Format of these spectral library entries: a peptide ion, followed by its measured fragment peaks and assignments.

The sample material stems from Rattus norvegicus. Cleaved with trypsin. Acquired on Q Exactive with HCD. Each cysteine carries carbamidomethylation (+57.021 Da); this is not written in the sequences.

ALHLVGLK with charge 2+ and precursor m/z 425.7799
141.10 = 6%
143.12 = 25%
147.11 = 100% = y1+
155.07 = 28%
155.08 = 49%
157.13 = 84% = a2+
158.09 = 7%
165.06 = 7%
166.06 = 10%
171.11 = 6%
171.15 = 7%
173.13 = 59%
175.12 = 37%
178.13 = 6%
182.08 = 11%
183.11 = 11%
183.15 = 8%
185.13 = 21% = b2+
185.17 = 7%
193.10 = 5%
197.13 = 9%
197.63 = 6%
199.14 = 9%
199.18 = 16%
200.14 = 6%
201.12 = 51%
211.14 = 6%
212.10 = 30%
213.10 = 6%
213.16 = 7%
214.09 = 10%
223.16 = 43%
225.12 = 8%
226.12 = 6%
227.10 = 13%
229.12 = 11%
234.12 = 7%
239.15 = 8%
240.13 = 13%
242.15 = 21%
242.19 = 6% = y2-H2O+
251.15 = 68%
253.09 = 5%
257.16 = 27%
258.14 = 36%
260.20 = 11% = y2+
263.14 = 26%
270.18 = 16% = internal LVG
275.17 = 21%
294.19 = 6%
297.19 = 16%
300.80 = 6%
304.18 = 22% = b3-H2O+
313.19 = 7%
317.22 = 39% = y3+
318.11 = 6%
322.19 = 76% = b3+
324.12 = 6%
325.19 = 50%
332.21 = 16%
333.72 = 85% = y6++
338.18 = 11%
342.13 = 35%
350.22 = 14% = internal HLV
353.22 = 6%
355.27 = 8%
364.23 = 6% = internal LHL
373.13 = 6%
388.26 = 29%
390.26 = 17% = y7++
394.25 = 7%
407.23 = 16%
416.29 = 50% = y4+
422.24 = 19%
435.27 = 19% = b4+
437.22 = 5%
454.25 = 8%
492.33 = 8%
501.34 = 10%
520.32 = 26%
529.37 = 59% = y5+
534.34 = 6% = b5+
551.28 = 7%
583.28 = 8%
590.31 = 7%
591.36 = 23% = b6+
600.38 = 14%
616.36 = 8%
618.37 = 5%
621.31 = 6%
665.36 = 11%
666.31 = 6%
666.43 = 60% = y6+
668.32 = 6%
704.45 = 6% = b7+
707.32 = 10%
713.46 = 12%
736.39 = 9%
813.43 = 9%
877.42 = 9%
Confidence: very high